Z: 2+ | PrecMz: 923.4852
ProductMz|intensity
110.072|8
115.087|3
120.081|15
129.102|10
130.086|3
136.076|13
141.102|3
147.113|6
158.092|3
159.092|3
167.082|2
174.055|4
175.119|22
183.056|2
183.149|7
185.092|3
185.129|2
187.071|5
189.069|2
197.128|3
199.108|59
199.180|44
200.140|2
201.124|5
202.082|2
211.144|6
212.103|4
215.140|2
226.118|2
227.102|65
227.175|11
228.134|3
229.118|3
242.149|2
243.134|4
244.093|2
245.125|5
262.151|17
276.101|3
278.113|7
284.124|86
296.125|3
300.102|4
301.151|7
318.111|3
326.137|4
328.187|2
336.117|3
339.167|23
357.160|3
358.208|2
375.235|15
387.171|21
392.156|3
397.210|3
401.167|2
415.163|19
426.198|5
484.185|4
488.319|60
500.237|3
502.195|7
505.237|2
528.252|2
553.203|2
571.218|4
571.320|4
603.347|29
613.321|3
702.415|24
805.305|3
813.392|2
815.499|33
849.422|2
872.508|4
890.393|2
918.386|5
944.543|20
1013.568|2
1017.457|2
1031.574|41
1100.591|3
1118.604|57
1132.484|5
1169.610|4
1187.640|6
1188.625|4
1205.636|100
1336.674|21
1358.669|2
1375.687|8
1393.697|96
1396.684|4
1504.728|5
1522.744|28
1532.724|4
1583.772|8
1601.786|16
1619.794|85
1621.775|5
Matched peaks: y1 175.119; y2 262.151; y3 375.235; y4 488.319; y5 603.347; y6 702.415; y7 815.499; y8 944.543; y9 1031.574; y10 1118.604; y11 1205.636; y12 1336.674; y13 1393.697; y14 1522.744; y15 1619.794; b2 227.175; y1-NH3 158.092; y2-NH3 245.125; y3-NH3 358.208; y9-H2O 1013.568; y10-H2O 1100.591; y13-H2O 1375.687; y14-H2O 1504.728; y15-H2O 1601.786; a2 199.180; internal-IP-CO 183.149; internal-EG 187.071; internal-GM 189.069; internal-PE-CO 199.108; internal-LS 201.124; internal-IP 211.144; internal-EL-CO 215.140; internal-PE 227.102; internal-DL 229.118; internal-EL 243.134; internal-GMS 276.101; internal-PEG 284.124; internal-EGM-H2O 300.102; internal-EGM 318.111; internal-LVD 328.187; internal-IPEG 397.210; internal-PEGM 415.163; internal-PEGMS 502.195
Peptide: LIPEGMSSSELVDLLSR
Estimated probability: 0.99
Alternative assignments: none found
Formula: C79H136N20O28S
Mass error: +0.3 ppm
Cleavages seen: 15 of 16

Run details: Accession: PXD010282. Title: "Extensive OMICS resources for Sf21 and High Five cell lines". Species listed for the study: Spodoptera frugiperda and Trichoplusia ni. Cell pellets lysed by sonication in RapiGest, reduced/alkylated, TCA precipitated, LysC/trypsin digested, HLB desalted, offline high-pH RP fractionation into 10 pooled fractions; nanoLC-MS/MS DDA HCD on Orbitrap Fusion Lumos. Recorded for this sample: strain: Sf21; material: cells; extract: tryptic peptides, high pH reversed-phase prefractionated; method: MaxQuant Andromeda peak list, HCD FTMS. Cleaved with trypsin. Processing: isotope clusters collapsed and converted to charge 1; other peaks left as measured.